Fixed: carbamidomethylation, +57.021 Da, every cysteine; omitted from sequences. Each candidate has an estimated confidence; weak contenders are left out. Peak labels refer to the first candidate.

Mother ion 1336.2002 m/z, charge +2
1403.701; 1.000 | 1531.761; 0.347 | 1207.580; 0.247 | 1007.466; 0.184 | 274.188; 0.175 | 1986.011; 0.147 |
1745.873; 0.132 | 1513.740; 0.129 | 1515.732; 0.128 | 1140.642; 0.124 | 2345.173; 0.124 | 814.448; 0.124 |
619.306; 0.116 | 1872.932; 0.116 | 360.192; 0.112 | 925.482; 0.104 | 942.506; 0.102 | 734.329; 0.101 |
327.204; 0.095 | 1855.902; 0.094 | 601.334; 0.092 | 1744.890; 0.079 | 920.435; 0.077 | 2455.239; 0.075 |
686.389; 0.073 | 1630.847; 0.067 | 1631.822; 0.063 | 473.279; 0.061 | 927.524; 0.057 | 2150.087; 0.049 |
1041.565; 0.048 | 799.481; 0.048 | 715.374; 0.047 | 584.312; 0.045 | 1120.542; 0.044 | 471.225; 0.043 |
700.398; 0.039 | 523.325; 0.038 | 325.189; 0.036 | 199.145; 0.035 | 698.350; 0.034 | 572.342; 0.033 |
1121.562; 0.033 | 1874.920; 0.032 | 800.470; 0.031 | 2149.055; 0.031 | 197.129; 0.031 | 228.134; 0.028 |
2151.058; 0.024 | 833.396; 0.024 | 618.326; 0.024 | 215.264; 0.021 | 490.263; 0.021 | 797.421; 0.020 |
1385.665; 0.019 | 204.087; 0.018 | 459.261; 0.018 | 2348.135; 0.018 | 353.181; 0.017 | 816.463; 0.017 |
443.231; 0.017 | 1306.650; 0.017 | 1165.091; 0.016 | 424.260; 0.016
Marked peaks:
internal-PV 197.129
b2 199.145
internal-VQ 228.134
y2 274.188
internal-VQP 325.189
b3 327.204
internal-PVY 360.192
b4 424.260
internal-PVYL 473.279
y4 490.263
b5 523.325
internal-PVYLQ 601.334
y5 619.306
b6 686.389
internal-PVYLQN 715.374
y6 734.329
b7 799.481
y7 833.396
y8 920.435
b8 927.524
y9 1007.466
b9 1041.565
y10 1120.542
b10 1140.642
y11 1207.580
y12 1306.650
y13 1403.701
y14-H2O 1513.740
y14 1531.761
y15 1630.847
y16 1744.890
y17-NH3 1855.902
y17 1872.932
y18 1986.011
y19 2149.055
y21 2345.173
y22-H2O 2455.239
Interpretation: VVQPVYLQNVQPVSLSSVDETDVR
Reliability: 0.99
Calculated mass: 2670.3865 Da
Mass error: -0.2 ppm
Backbone bonds with an ion: 20 of 23
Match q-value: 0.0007
Protein match: POF1B actin binding protein (pof1b, A0A2R8PYS8)
Organism: Danio rerio
Stretches of unproven order: T21-D22, V23-R24

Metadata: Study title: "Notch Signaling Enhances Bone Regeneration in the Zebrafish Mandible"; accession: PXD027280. Biological source: Danio rerio. The sample: material: regenerating mandible tissue. Proteolytic enzyme: trypsin. Tandem mass spectra were obtained on Q Exactive HF. Note that fragments of known charge are reported as if singly charged.